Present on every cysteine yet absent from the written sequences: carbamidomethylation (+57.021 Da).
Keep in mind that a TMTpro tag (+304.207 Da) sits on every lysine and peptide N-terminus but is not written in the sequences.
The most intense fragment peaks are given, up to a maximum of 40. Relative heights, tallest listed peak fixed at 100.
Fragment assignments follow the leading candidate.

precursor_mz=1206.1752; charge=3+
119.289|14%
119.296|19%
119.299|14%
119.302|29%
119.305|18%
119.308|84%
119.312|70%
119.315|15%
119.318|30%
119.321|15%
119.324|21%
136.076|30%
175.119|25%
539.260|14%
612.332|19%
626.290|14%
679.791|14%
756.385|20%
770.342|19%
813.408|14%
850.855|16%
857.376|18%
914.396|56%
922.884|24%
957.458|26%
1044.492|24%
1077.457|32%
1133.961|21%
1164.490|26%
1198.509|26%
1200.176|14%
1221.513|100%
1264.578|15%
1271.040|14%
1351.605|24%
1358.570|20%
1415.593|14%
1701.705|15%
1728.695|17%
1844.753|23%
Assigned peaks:
175.119	y_1
539.260	y_5
626.290	y_6
770.342	y_8
857.376	y_9
914.396	y_10
1077.457	y_11
1164.490	y_12
1221.513	y_13
1358.570	y_14
679.791	y_14++
1415.593	y_15
850.855	y_20++
1844.753	y_22
922.884	y_22++
612.332	b_3
756.385	b_5
813.408	b_6
957.458	b_8
1044.492	b_9
1264.578	b_11
1351.605	b_12
1198.509	b_26++
1200.176	precursor-H2O+++
136.076	imm Y
Best hit: GSYGSGGSSYGSGGGSYGSGGGGGGHGSYGSGSSSGGYR
Reliability: 0.99
Modifications: only the fixed ones | Calculated mass: 3615.5080 Da | Mass error: -1.2 ppm | Measured neutral mass: 3615.504 Da | Residues the ladder does not order: G1-Y3, G4-S5, G7-S8, Y10-G11, G13-Y17, G18-S19, G32-S33, S35-Y38

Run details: Organism: Mus musculus. Experimental condition: extract: streptavidin-enriched biotinylated proteins. The protein sample was treated with trypsin for digestion. These are HCD spectra.